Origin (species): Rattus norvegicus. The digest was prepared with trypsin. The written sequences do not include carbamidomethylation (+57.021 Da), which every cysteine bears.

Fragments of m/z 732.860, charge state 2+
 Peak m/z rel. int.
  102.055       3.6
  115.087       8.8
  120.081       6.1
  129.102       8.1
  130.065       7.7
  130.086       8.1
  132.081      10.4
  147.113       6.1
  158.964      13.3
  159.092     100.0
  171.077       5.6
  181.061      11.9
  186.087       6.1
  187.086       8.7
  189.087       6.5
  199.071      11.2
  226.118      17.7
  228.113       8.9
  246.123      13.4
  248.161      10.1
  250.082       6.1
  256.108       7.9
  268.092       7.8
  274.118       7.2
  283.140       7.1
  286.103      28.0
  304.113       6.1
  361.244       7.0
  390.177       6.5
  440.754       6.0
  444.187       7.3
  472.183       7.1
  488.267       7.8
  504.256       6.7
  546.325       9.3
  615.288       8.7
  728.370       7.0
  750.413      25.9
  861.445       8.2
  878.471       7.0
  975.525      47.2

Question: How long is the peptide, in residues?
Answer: A total of 13 residues.

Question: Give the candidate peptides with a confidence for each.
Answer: ESSWPQGFGQLTK (confidence 99%)

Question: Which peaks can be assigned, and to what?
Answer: y1 (147.11), y2 (248.16), y3 (361.24), y5 (546.33), y7 (750.41), y8 (878.47), y9 (975.53), y9^2+ (488.27), b3 (304.11), y1-H2O (129.10), y1-NH3 (130.09), y8-NH3 (861.45), b2-H2O (199.07), b3-H2O (286.10), b4-H2O (472.18), a1 (102.06), a2 (189.09), internal-QG (186.09), internal-PQ (226.12), internal-SW-CO (246.12), internal-SW-H2O (256.11), internal-SW (274.12), internal-PQG (283.14), internal-QGFG (390.18), internal-PQGFGQ (615.29), immonium F (120.08), immonium W (159.09)

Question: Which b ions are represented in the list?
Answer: b3.

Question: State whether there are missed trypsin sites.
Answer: Count: 0.